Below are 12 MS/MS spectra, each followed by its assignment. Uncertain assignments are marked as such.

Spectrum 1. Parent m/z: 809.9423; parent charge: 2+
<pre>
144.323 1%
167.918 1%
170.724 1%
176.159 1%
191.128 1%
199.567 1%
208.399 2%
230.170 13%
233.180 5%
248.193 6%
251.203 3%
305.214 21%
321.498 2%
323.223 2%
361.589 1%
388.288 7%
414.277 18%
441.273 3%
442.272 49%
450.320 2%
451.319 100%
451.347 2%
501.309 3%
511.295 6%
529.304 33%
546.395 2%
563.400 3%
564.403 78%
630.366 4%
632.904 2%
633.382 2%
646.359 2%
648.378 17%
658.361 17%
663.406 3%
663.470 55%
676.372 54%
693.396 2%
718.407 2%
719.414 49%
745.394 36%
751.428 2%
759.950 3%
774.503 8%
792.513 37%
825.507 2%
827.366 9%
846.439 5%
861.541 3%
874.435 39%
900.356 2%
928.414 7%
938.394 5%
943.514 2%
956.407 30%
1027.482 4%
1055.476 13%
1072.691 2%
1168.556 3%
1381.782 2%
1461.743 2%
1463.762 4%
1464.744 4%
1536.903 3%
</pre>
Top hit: [+304.2071]-HSFC[+47.9847]EVLK[+304.2071]
Estimated probability: 40%
Runners-up: none
Annotation:
451.32,y1
564.40,y2
663.47,y3
792.51,y4
943.51,y5
442.27,b1
529.30,b2
676.37,b3
827.37,b4
956.41,b5
1055.48,b6
1168.56,b7
546.40,y2-18
774.50,y4-18
511.30,b2-18
658.36,b3-18
938.39,b5-18
414.28,a1
501.31,a2
648.38,a3
928.41,a5
1027.48,a6
305.21,intact tag

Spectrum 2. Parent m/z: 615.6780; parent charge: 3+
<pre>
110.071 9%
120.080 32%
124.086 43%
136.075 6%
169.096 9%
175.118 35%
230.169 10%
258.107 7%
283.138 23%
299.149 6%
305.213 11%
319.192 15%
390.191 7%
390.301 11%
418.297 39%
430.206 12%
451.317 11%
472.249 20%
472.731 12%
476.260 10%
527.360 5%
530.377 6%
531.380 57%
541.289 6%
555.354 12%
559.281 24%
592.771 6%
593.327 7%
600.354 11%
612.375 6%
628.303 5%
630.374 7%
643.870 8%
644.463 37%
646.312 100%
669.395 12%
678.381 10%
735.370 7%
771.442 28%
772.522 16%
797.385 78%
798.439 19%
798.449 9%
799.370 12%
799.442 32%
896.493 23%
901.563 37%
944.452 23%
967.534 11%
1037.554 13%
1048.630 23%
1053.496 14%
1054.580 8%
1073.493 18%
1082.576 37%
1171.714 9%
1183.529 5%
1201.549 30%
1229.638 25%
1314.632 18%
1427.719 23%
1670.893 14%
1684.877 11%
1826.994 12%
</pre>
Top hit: not identified

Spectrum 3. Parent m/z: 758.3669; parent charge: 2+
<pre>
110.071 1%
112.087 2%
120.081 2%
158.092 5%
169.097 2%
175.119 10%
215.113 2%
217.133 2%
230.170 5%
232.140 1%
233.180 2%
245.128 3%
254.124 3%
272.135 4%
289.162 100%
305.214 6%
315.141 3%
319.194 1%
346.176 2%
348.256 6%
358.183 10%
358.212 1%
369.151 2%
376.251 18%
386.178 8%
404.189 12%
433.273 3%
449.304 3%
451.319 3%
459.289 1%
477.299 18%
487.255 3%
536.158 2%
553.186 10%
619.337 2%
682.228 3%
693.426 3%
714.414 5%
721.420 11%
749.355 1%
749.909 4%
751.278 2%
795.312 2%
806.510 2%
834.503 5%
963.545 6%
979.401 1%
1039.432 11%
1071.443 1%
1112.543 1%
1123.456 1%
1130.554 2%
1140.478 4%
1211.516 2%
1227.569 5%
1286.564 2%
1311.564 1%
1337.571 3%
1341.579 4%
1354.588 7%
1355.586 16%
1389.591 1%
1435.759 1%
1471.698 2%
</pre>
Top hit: [+304.2071]-ATPFIEC[+45.9877]N[+0.9840]GGR
Estimated probability: 90%
Runners-up: none
Annotation:
175.12,y1
232.14,y2
289.16,y3
404.19,y4
553.19,y5
682.23,y6
795.31,y7
1039.43,y9
1140.48,y10
376.25,b1
477.30,b2
721.42,b4
834.50,b5
963.55,b6
1112.54,b7
1227.57,b8
158.09,y1-17
215.11,y2-17
272.14,y3-17
386.18,y4-18
536.16,y5-17
1123.46,y10-17
459.29,b2-18
348.26,a1
449.30,a2
693.43,a4
806.51,a5
749.36,p-18^2
217.13,internal-PF-28
245.13,internal-PF
346.18,internal-TPF
358.21,internal-PFI
487.26,internal-PFIE
751.28,internal-PFIEC[+45.9877]N[+0.9840]
112.09,immonium R-17
120.08,immonium F
305.21,intact tag

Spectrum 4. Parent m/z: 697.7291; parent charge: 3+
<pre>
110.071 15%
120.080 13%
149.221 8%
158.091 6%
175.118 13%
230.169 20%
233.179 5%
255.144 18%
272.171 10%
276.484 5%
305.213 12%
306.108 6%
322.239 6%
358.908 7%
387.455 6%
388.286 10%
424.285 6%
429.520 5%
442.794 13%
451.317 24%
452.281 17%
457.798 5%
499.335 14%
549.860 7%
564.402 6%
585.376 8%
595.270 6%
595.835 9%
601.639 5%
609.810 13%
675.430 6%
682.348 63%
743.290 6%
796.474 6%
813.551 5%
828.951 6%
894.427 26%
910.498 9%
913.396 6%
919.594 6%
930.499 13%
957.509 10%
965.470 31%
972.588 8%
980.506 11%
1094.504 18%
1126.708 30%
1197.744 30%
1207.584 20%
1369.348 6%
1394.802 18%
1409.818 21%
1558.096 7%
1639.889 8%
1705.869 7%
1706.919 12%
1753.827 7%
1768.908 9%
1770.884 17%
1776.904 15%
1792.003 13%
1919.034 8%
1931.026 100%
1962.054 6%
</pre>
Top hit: (tmtpro)-FK(tmtpro)LEAPDAD(-h2o)ELPR
Estimated probability: 55%
Runners-up: (tmtpro)-FK(tmtpro)LEAPDADE(-h2o)LPR (prob. 35%)
Annotation (top candidate):
175.12,y1
272.17,y2
682.35,y6
894.43,y8
965.47,y9
1094.50,y10
1207.58,y11
1639.89,y12
452.28,b1
442.79,b2^2
499.34,b3^2
1126.71,b4
1197.74,b5
1409.82,b7
1706.92,b10
910.50,b11^2
158.09,y1-17
255.14,y2-17
424.29,a1
675.43,internal-K(tmtpro)LE
120.08,immonium F
305.21,intact tag

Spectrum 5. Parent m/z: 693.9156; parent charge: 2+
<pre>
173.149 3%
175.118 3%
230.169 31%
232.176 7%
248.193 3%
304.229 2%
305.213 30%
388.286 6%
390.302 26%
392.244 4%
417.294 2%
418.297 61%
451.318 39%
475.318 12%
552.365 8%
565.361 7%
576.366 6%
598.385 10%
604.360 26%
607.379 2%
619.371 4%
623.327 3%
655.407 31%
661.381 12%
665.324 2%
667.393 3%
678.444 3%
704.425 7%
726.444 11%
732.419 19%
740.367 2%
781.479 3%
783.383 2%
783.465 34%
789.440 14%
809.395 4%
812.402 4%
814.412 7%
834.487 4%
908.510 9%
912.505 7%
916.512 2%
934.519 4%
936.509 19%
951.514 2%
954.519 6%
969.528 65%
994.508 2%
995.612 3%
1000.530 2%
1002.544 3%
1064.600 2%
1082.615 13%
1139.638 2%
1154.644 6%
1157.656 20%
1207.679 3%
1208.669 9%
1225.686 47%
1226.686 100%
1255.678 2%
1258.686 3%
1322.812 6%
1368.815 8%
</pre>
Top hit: (tmtpro)-IGEGAGFK(tmtpro)
Estimated probability: 99%
Runners-up: none
Annotation:
451.32,y1
598.39,y2
655.41,y3
726.44,y4
783.47,y5
912.51,y6
969.53,y7
418.30,b1
475.32,b2
604.36,b3
661.38,b4
732.42,b5
789.44,b6
936.51,b7
951.51,y7-18
390.30,a1
576.37,a3
704.43,a5
908.51,a7
305.21,intact tag

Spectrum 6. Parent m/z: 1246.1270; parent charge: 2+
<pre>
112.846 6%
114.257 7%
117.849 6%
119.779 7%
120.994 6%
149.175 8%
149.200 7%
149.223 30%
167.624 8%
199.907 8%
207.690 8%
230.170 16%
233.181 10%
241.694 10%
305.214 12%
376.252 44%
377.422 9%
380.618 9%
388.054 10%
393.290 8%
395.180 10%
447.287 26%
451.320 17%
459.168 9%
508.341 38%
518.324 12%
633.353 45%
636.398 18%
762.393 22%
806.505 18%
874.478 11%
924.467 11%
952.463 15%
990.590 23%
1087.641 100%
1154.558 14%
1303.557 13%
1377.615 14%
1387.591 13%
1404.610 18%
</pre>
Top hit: [+304.2071]-AAADEW[+3.9949]TTC[+45.9877]TPPSGLQGK[+304.2071]
Estimated probability: 40%
Runners-up: none
Annotation:
451.32,y1
508.34,y2
636.40,y3
806.51,y5
990.59,y7
1087.64,y8
376.25,b1
447.29,b2
518.32,b3
633.35,b4
762.39,b5
952.46,b6
1154.56,b8
1303.56,b9
1404.61,b10
924.47,a6
305.21,intact tag

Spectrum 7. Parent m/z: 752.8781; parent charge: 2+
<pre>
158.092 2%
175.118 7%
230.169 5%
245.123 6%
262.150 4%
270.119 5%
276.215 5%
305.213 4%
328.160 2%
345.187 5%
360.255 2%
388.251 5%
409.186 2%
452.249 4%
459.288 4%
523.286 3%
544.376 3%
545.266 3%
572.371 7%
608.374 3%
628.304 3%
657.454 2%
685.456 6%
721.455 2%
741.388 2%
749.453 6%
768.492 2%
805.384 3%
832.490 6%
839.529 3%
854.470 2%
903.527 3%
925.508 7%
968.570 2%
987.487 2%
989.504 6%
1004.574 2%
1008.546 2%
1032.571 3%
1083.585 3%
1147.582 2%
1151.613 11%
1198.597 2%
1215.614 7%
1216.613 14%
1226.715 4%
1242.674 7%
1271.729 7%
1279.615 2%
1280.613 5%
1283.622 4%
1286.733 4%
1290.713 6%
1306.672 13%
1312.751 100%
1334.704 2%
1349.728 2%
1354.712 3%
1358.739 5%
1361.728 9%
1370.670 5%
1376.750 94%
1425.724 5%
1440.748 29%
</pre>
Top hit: (tmtpro)-M(diox)ALLMAEM(ox)SR
Estimated probability: 20%
Runners-up: (tmtpro)-MALLM(diox)AEM(ox)SR (prob. 5%)
Annotation (top candidate):
175.12,y1
262.15,y2
409.19,y3
158.09,y1-17
245.12,y2-17
345.19,y3-64
545.27,y5-64
305.21,intact tag

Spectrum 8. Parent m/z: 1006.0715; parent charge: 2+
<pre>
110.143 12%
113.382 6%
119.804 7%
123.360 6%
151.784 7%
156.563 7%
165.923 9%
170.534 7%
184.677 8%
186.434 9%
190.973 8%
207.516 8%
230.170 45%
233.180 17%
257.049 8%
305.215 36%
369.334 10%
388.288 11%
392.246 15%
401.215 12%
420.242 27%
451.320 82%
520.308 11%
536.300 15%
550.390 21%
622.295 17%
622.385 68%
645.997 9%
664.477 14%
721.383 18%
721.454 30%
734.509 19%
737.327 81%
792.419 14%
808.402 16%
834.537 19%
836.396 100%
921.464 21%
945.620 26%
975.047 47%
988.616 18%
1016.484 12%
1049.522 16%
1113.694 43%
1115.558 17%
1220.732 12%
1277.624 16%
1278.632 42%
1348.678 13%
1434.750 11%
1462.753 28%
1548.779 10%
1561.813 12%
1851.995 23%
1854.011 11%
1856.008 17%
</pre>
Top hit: (tmtpro)-SSGGQAEQLDALVK(tmtpro)
Estimated probability: 99%
Runners-up: none
Annotation:
451.32,y1
550.39,y2
734.51,y4
392.25,b1
536.30,b3
721.38,b5
792.42,b6
921.46,b7
1049.52,b8
1277.62,b10
1348.68,b11
305.22,intact tag

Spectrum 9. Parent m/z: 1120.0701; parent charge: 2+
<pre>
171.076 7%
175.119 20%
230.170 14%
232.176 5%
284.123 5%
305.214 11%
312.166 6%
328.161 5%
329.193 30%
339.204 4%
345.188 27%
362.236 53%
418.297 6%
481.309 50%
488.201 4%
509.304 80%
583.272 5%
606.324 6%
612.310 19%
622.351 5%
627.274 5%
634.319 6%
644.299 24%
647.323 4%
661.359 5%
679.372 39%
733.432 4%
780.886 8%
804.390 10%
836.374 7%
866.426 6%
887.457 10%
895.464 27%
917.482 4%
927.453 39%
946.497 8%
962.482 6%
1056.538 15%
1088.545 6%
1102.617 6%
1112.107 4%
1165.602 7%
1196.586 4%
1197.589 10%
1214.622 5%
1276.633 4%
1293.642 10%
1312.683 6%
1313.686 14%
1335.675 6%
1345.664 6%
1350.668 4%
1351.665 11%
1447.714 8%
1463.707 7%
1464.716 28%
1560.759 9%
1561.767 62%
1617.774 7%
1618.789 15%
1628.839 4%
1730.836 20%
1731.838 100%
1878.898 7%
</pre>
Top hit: (tmtpro)-GFP(ox)GPP(ox)GPP(ox)GVP(ox)GLP(ox)GEP(ox)GR
Estimated probability: 70%
Runners-up: (tmtpro)-GFP(ox)GP(ox)PGPP(ox)GVP(ox)GLP(ox)GEP(ox)GR (prob. 5%)
Annotation (top candidate):
175.12,y1
345.19,y3
644.30,y6
927.45,y9
1196.59,y12
1293.64,y13
647.32,y13^2
1350.67,y14
1463.71,y15
1560.76,y16
780.89,y16^2
1617.77,y17
1730.84,y18
362.24,b1
509.30,b2
622.35,b3
679.37,b4
946.50,b7
1312.68,b11
328.16,y3-17
627.27,y6-17
661.36,b4-18
481.31,a2
171.08,internal-P(ox)G
583.27,internal-P(ox)GLP(ox)GE
305.21,intact tag

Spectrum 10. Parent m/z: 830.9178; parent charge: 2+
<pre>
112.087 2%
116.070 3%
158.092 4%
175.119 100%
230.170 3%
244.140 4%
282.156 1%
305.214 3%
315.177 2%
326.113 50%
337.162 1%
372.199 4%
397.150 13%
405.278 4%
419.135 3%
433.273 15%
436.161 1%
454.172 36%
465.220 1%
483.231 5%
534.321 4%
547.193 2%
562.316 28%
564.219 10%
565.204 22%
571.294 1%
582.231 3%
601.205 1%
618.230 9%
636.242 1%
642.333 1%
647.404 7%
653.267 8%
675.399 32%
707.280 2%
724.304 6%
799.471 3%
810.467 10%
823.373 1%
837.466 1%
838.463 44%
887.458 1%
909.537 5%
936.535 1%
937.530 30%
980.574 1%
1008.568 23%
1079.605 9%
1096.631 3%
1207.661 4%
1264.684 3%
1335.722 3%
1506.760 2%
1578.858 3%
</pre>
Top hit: [+304.2071]-QELYVAAQGAC[+47.9847]R
Estimated probability: 40%
Runners-up: none
Annotation:
175.12,y1
326.11,y2
397.15,y3
454.17,y4
582.23,y5
653.27,y6
724.30,y7
823.37,y8
433.27,b1
562.32,b2
675.40,b3
838.46,b4
937.53,b5
1008.57,b6
1079.61,b7
1207.66,b8
1264.68,b9
1335.72,b10
158.09,y1-17
436.16,y4-18
565.20,y5-17
636.24,y6-17
707.28,y7-17
405.28,a1
534.32,a2
647.40,a3
810.47,a4
909.54,a5
980.57,a6
112.09,immonium R-17
305.21,intact tag

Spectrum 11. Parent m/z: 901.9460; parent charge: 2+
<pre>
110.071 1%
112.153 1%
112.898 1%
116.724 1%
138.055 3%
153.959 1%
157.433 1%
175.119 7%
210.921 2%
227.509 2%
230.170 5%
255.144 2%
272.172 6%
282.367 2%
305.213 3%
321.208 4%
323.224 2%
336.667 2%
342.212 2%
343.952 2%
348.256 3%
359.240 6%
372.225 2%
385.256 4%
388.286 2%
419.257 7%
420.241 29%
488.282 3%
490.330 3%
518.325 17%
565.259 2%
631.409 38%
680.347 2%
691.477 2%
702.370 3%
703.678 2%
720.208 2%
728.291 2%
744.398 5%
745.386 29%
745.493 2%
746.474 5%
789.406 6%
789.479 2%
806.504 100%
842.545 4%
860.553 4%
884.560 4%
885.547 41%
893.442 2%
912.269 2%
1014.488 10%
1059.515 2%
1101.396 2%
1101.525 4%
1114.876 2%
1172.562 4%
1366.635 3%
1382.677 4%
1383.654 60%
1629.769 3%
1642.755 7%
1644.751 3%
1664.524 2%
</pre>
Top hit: (tmtpro)-DPNASPGDAGEQ(deam)AIR
Estimated probability: 99%
Runners-up: none
Annotation:
175.12,y1
359.24,y3
488.28,y4
745.39,y7
1014.49,y10
1101.53,y11
1172.56,y12
1383.65,y14
420.24,b1
702.37,b4
789.41,b5
342.21,y3-17
1366.64,y14-17
893.44,p-17^2
305.21,intact tag

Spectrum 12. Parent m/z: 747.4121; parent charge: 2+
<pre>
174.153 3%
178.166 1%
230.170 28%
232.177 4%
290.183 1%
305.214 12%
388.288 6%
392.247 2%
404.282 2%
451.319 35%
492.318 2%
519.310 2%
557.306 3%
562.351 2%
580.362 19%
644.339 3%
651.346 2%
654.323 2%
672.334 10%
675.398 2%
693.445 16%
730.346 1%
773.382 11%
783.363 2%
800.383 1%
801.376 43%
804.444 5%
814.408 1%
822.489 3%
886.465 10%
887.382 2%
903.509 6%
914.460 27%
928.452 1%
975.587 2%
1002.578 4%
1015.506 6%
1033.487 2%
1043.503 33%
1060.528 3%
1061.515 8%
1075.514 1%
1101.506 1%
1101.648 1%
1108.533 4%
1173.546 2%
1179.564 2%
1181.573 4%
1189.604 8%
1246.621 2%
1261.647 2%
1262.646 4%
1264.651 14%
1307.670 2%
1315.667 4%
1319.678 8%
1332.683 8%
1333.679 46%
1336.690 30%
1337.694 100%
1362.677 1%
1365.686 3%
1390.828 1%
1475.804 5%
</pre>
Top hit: (tmtpro)-M(diox)GFEIEK(tmtpro)
Estimated probability: 90%
Runners-up: none
Annotation:
451.32,y1
580.36,y2
693.45,y3
822.49,y4
672.33,b3
801.38,b4
914.46,b5
1043.50,b6
562.35,y2-18
654.32,b3-18
783.36,b4-18
644.34,a3
773.38,a4
886.47,a5
1015.51,a6
305.21,intact tag

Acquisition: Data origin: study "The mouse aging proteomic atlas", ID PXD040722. Organism(s): Mus musculus. Digest: trypsin. MS instrument: Orbitrap Fusion Lumos.